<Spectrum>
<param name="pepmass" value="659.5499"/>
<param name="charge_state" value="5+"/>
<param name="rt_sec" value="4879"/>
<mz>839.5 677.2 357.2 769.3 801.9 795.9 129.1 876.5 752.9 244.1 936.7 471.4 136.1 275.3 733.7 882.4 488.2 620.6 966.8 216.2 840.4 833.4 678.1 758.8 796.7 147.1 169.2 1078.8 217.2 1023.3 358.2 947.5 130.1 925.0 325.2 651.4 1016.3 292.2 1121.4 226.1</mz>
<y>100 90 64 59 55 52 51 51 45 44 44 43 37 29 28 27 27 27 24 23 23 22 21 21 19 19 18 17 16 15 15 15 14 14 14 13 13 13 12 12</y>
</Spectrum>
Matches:
1. NELMYQLEQDHDLQAILQERELLPVKK (confidence 99%)
Error: +0.2 ppm
Matched intensity: 56%
Bond coverage: 12 of 26
Taxon: Homo sapiens
Residues the ladder does not order: N1-E2, L7-H11, D12-Q14, Q18-L23, P24-V25
Ion assignments: 129.1 y1-18, 136.1 immonium Y, 147.1 y1, 216.2 a2, 226.1 b2-18, 244.1 b2, 275.3 y2, 357.2 b3, 358.2 b3+i, 471.4 y4, 488.2 b4, 620.6 y10^2, 651.4 b5, 733.7 y12^2, 758.8 b12^2 or y19^3, 769.3 y13^2, 833.4 y14^2 or y21-18^3, 839.5 y21^3, 936.7 y23^3, 947.5 y16^2

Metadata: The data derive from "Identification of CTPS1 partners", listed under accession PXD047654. Origin (species): Homo sapiens. The sample: strain: HEK293T; material: cells; extract: GFP-Trap immunoprecipitate, on-bead tryptic digest. The peptides come from proteins digested with trypsin. Fragmentation: HCD; instrument: Orbitrap Fusion. Fragment m/z values are accurate only to about 0.5.